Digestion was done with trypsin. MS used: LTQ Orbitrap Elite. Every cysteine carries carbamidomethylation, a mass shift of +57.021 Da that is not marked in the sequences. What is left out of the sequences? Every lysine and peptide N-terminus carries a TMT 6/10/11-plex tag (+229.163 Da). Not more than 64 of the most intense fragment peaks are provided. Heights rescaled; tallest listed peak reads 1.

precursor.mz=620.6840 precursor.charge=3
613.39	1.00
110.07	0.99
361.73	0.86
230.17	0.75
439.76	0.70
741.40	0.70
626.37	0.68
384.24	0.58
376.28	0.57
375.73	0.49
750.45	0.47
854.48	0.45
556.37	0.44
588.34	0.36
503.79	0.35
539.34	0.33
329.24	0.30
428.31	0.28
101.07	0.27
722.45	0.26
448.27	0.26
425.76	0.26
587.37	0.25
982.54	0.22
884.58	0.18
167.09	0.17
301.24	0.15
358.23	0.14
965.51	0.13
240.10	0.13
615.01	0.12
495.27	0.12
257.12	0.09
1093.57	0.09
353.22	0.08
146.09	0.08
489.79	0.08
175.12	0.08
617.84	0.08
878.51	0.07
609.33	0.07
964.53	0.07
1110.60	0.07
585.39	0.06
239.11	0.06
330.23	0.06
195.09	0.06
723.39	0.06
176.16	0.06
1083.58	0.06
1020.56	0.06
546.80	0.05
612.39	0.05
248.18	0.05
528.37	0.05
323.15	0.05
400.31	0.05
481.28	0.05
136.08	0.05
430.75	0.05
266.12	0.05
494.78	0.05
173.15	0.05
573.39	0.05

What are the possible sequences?
VVQGHQQLDSYK (confidence 0.99)

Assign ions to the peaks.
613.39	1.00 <b4>
110.07	0.99 <Imm-H>
361.73	0.86 <?>
230.17	0.75 <whole tag>
439.76	0.70 <b6^2+>
741.40	0.70 <y4>
626.37	0.68 <y3>
384.24	0.58 <?>
376.28	0.57 <y1>
375.73	0.49 <b5^2+>
750.45	0.47 <b5>
854.48	0.45 <y5>
556.37	0.44 <b3>
588.34	0.36 <?>
503.79	0.35 <b7^2+>
539.34	0.33 <y2>
329.24	0.30 <b1>
428.31	0.28 <b2>
101.07	0.27 <Imm-Q>
722.45	0.26 <a5>
448.27	0.26 <?>
425.76	0.26 <?>
587.37	0.25 <?>
982.54	0.22 <y6>
884.58	0.18 <?>
167.09	0.17 <GH-28 internal>
301.24	0.15 <a1>
358.23	0.14 <?>
965.51	0.13 <y6-17>
240.10	0.13 <?>
615.01	0.12 <parent-17^3+>
495.27	0.12 <b7-17^2+>
257.12	0.09 <QQ internal>
1093.57	0.09 <y7-17>
353.22	0.08 <?>
146.09	0.08 <?>
489.79	0.08 <?>
175.12	0.08 <?>
617.84	0.08 <b9^2+>
878.51	0.07 <b6>
609.33	0.07 <b9-17^2+>
964.53	0.07 <y6-18>
1110.60	0.07 <y7>
585.39	0.06 <a4>
239.11	0.06 <?>
330.23	0.06 <?>
195.09	0.06 <GH internal>
723.39	0.06 <y4-18>
176.16	0.06 <?>
1083.58	0.06 <?>
1020.56	0.06 <?>
546.80	0.05 <y7-18^2+>
612.39	0.05 <?>
248.18	0.05 <?>
528.37	0.05 <a3>
323.15	0.05 <QGH internal>
400.31	0.05 <a2>
481.28	0.05 <?>
136.08	0.05 <Imm-Y>
430.75	0.05 <b6-18^2+>
266.12	0.05 <HQ internal>
494.78	0.05 <b7-18^2+>
173.15	0.05 <?>
573.39	0.05 <?>

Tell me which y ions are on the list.
y1, y2, y3, y4, y5, y6 and y7.

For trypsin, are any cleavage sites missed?
Missed cleavages: none.